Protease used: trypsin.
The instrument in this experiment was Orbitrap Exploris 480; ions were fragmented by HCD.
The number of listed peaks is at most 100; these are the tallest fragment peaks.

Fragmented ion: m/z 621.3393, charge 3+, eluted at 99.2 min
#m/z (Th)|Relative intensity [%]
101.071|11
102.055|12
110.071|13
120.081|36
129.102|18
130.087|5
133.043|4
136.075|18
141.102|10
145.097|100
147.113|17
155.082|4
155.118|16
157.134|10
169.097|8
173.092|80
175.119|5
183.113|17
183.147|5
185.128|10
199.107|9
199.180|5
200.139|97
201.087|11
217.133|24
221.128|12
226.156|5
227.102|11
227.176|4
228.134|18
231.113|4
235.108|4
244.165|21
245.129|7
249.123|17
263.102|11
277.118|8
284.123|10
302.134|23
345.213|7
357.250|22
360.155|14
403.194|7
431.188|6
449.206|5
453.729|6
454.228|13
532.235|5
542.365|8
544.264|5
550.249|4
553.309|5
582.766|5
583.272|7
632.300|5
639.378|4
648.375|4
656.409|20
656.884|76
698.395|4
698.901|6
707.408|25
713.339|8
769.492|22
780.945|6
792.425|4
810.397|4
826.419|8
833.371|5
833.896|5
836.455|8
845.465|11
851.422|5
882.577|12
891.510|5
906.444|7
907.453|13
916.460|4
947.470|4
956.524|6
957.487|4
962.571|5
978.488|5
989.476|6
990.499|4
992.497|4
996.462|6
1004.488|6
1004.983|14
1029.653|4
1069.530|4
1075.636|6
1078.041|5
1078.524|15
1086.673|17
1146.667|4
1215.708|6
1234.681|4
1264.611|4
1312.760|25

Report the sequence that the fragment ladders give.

The precursor m/z of 621.3393 at charge 3+ translates to a neutral mass of 1860.996 Da.

From the C-terminus, the y series, with water plus one proton (19.018) as its origin:
y1 147.113: +128.095 = K
y3 357.250: +210.137 = a gap (could be L/I + P, in either order)
y5 542.365: +185.115 = a gap (could be G + K, in either order)
y6 656.409: +114.044 = N
y7 769.492: +113.083 = L/I
y8 882.577: +113.085 = L/I
y9 1029.653: +147.076 = F
y10 1086.673: +57.020 = G
y11 1215.708: +129.035 = E
y12 1312.760: +97.052 = P
Remainder from the last y ion to MH+: 549.24 = a stretch that the mass alone does not identify

b series, reading in from the N-terminus, initial value a proton (1.007):
b2 173.092: +172.085 = a gap (could be A + T, in either order)
b3 302.134: +129.042 = E
b4 449.206: +147.072 = F
b5 550.249: +101.043 = T
b 833.371: +283.122 = a gap (could be P + W, in either order)

Partial sequence: (172.085 Da)EFTPEGFLLN(185.115 Da)(210.137 Da)K. Mass does not tell L from I, so L stands for either.

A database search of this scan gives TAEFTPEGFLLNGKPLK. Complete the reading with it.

172.085 = TA (calculated 172.085)
185.115 = GK (calculated 185.116)
210.137 = PL (calculated 210.137)
The whole peptide comes to 1860.999 Da, against 1860.996 measured.

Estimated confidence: 95%
Annotated peaks: 147.113 y1 | 357.250 y3 | 542.365 y5 | 656.409 y6 | 769.492 y7 | 882.577 y8 | 1029.653 y9 | 1086.673 y10 | 1215.708 y11 | 1312.760 y12 | 656.884 y12^2+ | 707.408 y13^2+ | 780.945 y14^2+ | 845.465 y15^2+ | 173.092 b2 | 302.134 b3 | 449.206 b4 | 550.249 b5 | 833.371 b8 | 129.102 y1-18 | 130.087 y1-17 | 639.378 y6-17 | 648.375 y12-17^2+ | 698.901 y13-17^2+ | 836.455 y15-18^2+ | 155.082 b2-18 | 284.123 b3-18 | 431.188 b4-18 | 532.235 b5-18 | 145.097 a2 | 199.107 int(TP) | 199.180 int(LL-28) | 201.087 int(AE) | 221.128 int(FT-28) | 226.156 int(KP) | 227.102 int(PE) | 227.176 int(LL) | 231.113 int(FT-18) | 249.123 int(FT) | 277.118 int(EF) | 102.055 immonium E | 120.081 immonium F
Looks chimeric with: NLPFDNIYREEVYLC(cam)HATPK/4 at m/z 620.56, with 228.134 b2 | 244.165 y2 | 345.213 y3 | 553.309 y5 | 713.339 y6 | 826.419 y7